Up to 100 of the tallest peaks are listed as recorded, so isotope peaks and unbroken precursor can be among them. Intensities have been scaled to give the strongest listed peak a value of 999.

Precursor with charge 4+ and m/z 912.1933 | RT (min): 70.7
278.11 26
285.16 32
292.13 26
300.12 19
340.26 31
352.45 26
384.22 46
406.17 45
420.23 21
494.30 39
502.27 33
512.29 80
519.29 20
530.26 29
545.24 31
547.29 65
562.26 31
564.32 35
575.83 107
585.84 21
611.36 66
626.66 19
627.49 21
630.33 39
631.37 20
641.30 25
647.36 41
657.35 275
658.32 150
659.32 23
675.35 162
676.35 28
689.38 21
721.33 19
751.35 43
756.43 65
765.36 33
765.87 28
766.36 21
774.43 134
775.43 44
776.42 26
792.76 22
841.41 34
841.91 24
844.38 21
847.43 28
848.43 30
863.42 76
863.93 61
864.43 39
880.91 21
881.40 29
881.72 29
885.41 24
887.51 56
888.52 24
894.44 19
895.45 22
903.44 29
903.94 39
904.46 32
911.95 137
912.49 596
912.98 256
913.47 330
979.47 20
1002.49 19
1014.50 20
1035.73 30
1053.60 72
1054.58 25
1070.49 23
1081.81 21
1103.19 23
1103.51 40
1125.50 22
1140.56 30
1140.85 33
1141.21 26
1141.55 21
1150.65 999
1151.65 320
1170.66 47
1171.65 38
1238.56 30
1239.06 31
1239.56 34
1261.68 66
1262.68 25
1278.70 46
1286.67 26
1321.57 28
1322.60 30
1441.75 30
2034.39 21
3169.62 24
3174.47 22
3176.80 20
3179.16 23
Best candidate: ILIVDWDVHHGNGTQHM[Oxidation]FEDDPSVLYVSLHR 60%
Matched peaks: 340.26 b3, 512.29 y4, 585.84 y10++, 611.36 y5, 756.43 y6-H2O, 774.43 y6, 775.43 y6 M+1, 887.51 y7, 888.52 y7 M+1, 903.44 b16-NH3++, 903.94 b16-NH3++ M+1, 1170.66 y10, 1238.56 b21++, 1239.06 b21++ M+1, 1239.56 b21++ M+2

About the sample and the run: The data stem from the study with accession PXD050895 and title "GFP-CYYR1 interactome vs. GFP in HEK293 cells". The biological material was derived from Homo sapiens. The study asks which proteins interact with the previously uncharacterised protein CYYR1. HEK293 cells were transfected with GFP-CYYR1 or GFP alone, and lysates were purified on GFP-Trap resin and compared by label-free quantitative proteomics, with five biological replicates per condition. Experimental condition: strain: HEK293; material: cell lysate; extract: GFP-Trap affinity pull-down. Proteolysis was carried out with trypsin. Run on Q Exactive HF-X, fragmented with HCD.